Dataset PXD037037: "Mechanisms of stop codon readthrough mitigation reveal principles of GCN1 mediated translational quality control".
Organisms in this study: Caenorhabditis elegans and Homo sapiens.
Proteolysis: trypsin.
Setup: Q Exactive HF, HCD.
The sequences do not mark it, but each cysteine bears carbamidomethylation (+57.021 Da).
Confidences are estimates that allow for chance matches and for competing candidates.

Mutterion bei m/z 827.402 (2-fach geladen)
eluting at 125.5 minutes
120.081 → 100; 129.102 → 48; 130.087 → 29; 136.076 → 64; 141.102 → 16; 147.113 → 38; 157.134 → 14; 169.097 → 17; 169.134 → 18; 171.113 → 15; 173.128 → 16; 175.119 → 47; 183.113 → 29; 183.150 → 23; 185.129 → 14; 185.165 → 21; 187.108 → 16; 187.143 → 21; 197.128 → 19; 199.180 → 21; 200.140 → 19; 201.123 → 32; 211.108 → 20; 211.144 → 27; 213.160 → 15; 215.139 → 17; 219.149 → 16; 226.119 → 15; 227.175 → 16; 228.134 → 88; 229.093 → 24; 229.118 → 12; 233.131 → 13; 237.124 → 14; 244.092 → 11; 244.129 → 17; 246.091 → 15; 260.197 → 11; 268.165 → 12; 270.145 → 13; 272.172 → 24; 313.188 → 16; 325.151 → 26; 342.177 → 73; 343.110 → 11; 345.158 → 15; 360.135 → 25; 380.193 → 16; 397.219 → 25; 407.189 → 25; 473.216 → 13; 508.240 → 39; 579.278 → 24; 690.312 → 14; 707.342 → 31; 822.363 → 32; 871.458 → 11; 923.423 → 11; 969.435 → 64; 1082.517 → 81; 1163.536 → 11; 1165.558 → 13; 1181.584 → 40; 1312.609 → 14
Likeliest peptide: LNNMVLFDQATYD[Dehydrated]K
How sure: strong, 90%
Monoisotopic mass: 1652.7868 Da; Explained intensity: 62%; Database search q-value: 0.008; Source protein: Small ribosomal subunit protein eS25 (rps-25, P52821); Location: 40-53; Species: Caenorhabditis elegans; Observed mass: 1652.789 Da; Order not shown by the fragments: L1-N2
Labelled peaks: imm F (120.081) | b2 (228.134) | y9 (1082.517) | b3 (342.177) | y8 (969.435) | imm Y (136.076) | y1-H2O (129.102) | y10 (1181.584) | y4 (508.240) | y1 (147.113) | y7 (822.363) | y6 (707.342) | y1-NH3 (130.087) | b3-NH3 (325.151) | y3 (407.189) | NNM internal (360.135) | NN internal (229.093) | y5 (579.278) | VL-CO internal (185.165) | b2-NH3 (211.108) | a2 (200.140) | y2 (244.129) | NMV internal (345.158) | NM internal (246.091) | y2-H2O (226.119) | VL internal (213.160) | y6-NH3 (690.312) | b4 (473.216) | DQ internal (244.092)